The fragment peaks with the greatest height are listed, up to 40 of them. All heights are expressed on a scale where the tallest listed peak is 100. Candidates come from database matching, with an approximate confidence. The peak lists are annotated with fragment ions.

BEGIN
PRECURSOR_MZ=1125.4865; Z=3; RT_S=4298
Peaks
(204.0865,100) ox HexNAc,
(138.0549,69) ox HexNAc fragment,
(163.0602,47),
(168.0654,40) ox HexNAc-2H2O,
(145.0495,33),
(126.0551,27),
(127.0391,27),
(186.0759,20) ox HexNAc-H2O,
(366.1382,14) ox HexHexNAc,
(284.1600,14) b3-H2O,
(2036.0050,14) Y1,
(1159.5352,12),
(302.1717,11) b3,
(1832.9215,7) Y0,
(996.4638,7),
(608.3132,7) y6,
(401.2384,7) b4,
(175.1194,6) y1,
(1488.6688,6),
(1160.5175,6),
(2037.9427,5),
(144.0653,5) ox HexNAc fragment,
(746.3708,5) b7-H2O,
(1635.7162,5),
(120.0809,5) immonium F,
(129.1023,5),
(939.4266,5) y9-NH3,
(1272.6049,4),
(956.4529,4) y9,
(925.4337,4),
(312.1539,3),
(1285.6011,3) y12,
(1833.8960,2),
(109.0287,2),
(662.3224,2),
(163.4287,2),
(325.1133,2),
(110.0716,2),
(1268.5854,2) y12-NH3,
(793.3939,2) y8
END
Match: TSIVFSEIYAN[Glycan:HexNAc2Hex7]GTFGAR via the M+1 peak
Confidence: highly likely
Other candidates: none
Modifications: an N-glycan of composition HexNAc2Hex7 on N11 | Elemental formula: C141H221N23O71 | Theoretical neutral mass: 3372.4390 Da | Bond coverage: 7 of 16 | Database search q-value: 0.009

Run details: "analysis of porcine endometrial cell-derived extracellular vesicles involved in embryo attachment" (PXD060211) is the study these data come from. The sample was prepared from Sus scrofa domesticus. The sample: strain: primary endometrial cells; material: extracellular vesicles from cell culture medium; medium: DMEM without fetal bovine serum. Cleavage enzyme: trypsin. Acquisition was done on Q Exactive.